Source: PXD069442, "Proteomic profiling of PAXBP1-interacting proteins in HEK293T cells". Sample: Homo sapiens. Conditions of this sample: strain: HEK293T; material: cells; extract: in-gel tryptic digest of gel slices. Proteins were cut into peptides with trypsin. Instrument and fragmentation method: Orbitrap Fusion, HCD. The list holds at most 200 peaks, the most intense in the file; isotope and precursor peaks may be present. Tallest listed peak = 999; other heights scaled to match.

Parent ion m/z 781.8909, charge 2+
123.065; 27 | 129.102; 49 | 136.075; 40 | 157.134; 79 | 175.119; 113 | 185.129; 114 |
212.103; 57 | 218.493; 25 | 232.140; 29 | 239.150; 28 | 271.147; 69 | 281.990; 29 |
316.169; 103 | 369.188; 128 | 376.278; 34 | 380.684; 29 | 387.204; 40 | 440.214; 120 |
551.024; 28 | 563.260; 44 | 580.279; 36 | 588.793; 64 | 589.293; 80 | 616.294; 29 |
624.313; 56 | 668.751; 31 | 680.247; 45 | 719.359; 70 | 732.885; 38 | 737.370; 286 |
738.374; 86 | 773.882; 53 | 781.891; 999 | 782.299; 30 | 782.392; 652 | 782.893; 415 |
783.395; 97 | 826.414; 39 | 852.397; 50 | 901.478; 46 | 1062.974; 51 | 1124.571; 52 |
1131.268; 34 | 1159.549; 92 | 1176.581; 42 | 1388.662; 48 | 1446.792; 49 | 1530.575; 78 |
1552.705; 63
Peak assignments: y(1) +R 175.119 | y(6) 737.370 | y(7) +D 852.397 | y(10) +PNL 1176.581 | y(10)++ 588.793 | y(11)++ +A 624.313 | b(2) +AL 185.129 | b(3) +M 316.169 | b(4) +A 387.204 | b(8) 826.414 | b(13) 1388.662 | y(6)-H2O 719.359 | y(10)-NH3 1159.549 | y(10)-NH3++ 580.279 | a(2) 157.134 | p++ 781.891 | int PN 212.103 | int PNLD 440.214 | y(10)++ M+1 589.293 | y(6) M+1 738.374 | p++ M+1 782.392 | p++ M+2 782.893 | p++ M+3 783.395
Match: ALMAPNLDSFGRDR (good, 90%)
Backbone bonds with an ion: 6 of 13
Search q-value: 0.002
Protein match: PAX3- and PAX7-binding protein 1 (PAXBP1, Q9Y5B6)
Taxon: Homo sapiens
Measured neutral mass: 1561.767 Da